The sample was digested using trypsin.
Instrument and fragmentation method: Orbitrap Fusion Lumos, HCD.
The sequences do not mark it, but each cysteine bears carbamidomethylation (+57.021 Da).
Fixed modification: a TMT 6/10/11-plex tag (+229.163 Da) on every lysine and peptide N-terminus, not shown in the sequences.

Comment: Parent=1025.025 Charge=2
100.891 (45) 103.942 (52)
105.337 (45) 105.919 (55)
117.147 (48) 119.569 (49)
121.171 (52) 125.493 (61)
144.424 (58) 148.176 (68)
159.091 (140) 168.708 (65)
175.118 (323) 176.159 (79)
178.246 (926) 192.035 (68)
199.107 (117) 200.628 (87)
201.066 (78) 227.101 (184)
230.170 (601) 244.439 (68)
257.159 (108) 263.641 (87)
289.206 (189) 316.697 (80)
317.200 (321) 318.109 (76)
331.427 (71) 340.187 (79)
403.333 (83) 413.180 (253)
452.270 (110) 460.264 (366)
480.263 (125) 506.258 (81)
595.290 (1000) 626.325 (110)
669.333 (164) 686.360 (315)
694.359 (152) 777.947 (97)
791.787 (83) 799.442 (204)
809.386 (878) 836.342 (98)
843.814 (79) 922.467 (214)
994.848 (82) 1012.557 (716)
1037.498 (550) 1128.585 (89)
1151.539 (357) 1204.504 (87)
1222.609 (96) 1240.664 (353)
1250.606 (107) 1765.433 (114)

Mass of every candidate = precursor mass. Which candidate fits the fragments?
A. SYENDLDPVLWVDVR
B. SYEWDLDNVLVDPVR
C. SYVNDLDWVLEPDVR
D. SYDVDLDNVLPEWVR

D, sequence SYDVDLDNVLPEWVR. b and y ion matches: 3 for A, 3 for B, 5 for C and 15 for D.

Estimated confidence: very strong
Peak assignments: 159.091 = Imm-W, 175.118 = y1, 199.107 = PE-CO internal, 227.101 = PE internal, 230.170 = whole tag, 257.159 = y2-NH3, 289.206 = a1, 317.200 = b1, 340.187 = LPE internal, 413.180 = PEW internal, 452.270 = a2, 460.264 = y3, 480.263 = b2, 595.290 = b3, 669.333 = y5-NH3, 686.360 = y5, 694.359 = b4, 799.442 = y6, 809.386 = b5, 922.467 = b6, 1012.557 = y8, 1037.498 = b7, 1151.539 = b8, 1222.609 = a9, 1240.664 = y10, 1250.606 = b9